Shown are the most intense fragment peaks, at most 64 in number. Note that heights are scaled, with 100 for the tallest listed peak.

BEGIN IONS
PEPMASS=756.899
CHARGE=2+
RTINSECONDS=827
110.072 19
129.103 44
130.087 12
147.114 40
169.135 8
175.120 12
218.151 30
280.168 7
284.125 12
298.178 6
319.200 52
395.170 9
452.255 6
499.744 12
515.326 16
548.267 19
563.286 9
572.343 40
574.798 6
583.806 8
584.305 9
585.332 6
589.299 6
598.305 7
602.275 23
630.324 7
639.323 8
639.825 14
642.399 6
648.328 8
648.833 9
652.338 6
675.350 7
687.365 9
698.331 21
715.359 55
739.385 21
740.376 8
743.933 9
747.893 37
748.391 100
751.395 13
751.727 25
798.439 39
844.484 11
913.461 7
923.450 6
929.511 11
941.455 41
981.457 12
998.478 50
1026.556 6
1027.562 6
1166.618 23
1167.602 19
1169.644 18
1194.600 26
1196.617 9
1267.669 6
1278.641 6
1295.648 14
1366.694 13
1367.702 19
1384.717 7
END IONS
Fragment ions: y1 (147.11); y2 (218.15); y3 (319.20); y5 (515.33); y6 (572.34); y8 (798.44); y10 (1026.56); b5 (602.28); b6 (715.36); b8 (941.46); b9 (998.48); b9++ (499.74); b10++ (548.27); b11 (1194.60); b12 (1295.65); b12++ (648.33); b13 (1366.69); y1-H2O (129.10); y1-NH3 (130.09); y12-NH3++ (648.83); y13-NH3 (1367.70); b6-NH3 (698.33); b8-H2O (923.45); b9-NH3 (981.46); b12-H2O++ (639.32); a6 (687.37); a8 (913.46); p-H2O++ (747.89); p-NH3++ (748.39); internal PVT-H2O (280.17); internal PEG (284.13); internal PVT (298.18); y10 M+1 (1027.56)
Ranked matches: {"QAMRDIPEGPVTAK": "99%"}
Modifications: none; Molecular formula: C64H109N19O21S; Monoisotopic mass: 1511.7766 Da; Cleavages seen: 9 of 13; Protein match: NADH-quinone oxidoreductase subunit D (nuoD, A0A8S0X0P8); Protein's organism: Acididesulfobacillus acetoxydans; Neutral mass: 1511.783 Da

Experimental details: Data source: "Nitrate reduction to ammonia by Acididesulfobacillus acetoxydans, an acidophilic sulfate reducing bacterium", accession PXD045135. The sample material stems from Acididesulfobacillus acetoxydans. Recorded for this sample: strain: DSM 29876; material: cells; medium: anoxic basal medium with glycerol and yeast extract; time: mid-exponential phase; treatment: sulfate as electron acceptor (20 mM sulfate). Digestion enzyme: trypsin. The peptide ions were fragmented by HCD; the mass spectrometer was Orbitrap Exploris 480.